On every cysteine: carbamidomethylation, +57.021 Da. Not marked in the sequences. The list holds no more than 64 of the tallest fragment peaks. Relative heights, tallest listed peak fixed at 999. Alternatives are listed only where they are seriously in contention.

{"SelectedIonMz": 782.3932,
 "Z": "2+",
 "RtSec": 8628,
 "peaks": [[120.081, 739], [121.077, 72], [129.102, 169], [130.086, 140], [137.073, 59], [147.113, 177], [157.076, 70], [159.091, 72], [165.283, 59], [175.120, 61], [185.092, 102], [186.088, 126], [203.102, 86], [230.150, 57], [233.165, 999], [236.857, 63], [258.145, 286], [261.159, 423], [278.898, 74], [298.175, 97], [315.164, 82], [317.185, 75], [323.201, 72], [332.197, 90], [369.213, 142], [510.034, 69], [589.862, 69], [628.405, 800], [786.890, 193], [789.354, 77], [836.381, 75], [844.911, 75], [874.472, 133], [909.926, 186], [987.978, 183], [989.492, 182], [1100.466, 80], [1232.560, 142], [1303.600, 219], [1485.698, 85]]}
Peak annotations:
- y1+, 147.113
- y6+, 628.405
- y8+, 874.472
- y9+, 989.492
- y11+, 1232.560
- y12+, 1303.600
- b2+, 261.159
- b3+, 332.197
- y1-H2O+, 129.102
- y1-NH3+, 130.086
- a2+, 233.165
- int AN, 186.088
- int PGTL, 369.213
- immonium F, 120.081
First choice: FIANEDMDPGTLIK
Confidence: 90%
Molecular formula: C69H110N16O23S
Monoisotopic mass: 1562.7650 Da
Explained intensity: 64%
Cleavages seen: 6 of 13
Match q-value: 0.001
From protein: Rhodanese domain-containing protein (LOC112288082, A0A2K1JYR4)
Position in protein: 126-139
Taxon: Physcomitrium patens
Neutral mass: 1562.772 Da
Cleavage: one end was not made by the enzyme
Residues the ladder does not order: F1-I2, N4-E5, M7-D8, P9-I13

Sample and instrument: The sample was prepared from Physcomitrium patens. The sample: material: protonema; treatment: low light; mixed genotypes: wild type background (plastid roGFP2 sensor line) and gr1 knockout. Digest: trypsin. Run on Q Exactive, fragmented with HCD.